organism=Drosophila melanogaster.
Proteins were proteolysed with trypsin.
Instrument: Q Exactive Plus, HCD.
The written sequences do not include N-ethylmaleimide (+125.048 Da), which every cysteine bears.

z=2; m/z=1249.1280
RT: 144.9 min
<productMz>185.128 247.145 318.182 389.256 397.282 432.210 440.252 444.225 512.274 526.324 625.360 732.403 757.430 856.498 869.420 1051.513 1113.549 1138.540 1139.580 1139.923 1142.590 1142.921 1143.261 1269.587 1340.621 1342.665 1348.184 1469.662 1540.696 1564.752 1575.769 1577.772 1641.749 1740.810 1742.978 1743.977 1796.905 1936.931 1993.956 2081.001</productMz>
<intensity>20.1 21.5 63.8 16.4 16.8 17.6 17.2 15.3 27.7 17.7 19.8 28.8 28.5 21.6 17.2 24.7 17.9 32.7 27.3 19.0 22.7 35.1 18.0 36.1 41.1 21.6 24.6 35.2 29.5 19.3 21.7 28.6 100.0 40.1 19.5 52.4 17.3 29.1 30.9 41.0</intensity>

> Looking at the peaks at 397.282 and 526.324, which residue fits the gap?
Observed 129.042, residue mass 129.043, matched to glutamate (E).

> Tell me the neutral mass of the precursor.
(m/z − 1.00728) × 2 = 2496.241 Da.

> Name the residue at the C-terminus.
Arginine, i.e. R.

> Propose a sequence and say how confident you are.
VFAVSGPVVTAEAMSGSAM[+15.9949]YELVR[+10.0083] (confidence 99%)

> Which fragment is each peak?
[(185.128, "y1"), (247.145, "b2"), (318.182, "b3"), (397.282, "y3"), (526.324, "y4"), (757.430, "b8"), (856.498, "b9"), (1051.513, "y9"), (1138.540, "y10"), (1269.587, "y11"), (1340.621, "y12"), (1469.662, "y13"), (1540.696, "y14"), (1641.749, "y15"), (1740.810, "y16"), (1936.931, "y18"), (1993.956, "y19"), (2081.001, "y20")]

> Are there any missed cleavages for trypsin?
It has none.

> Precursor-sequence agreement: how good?
theoretical_mz=1249.1207; error=+5.9 ppm.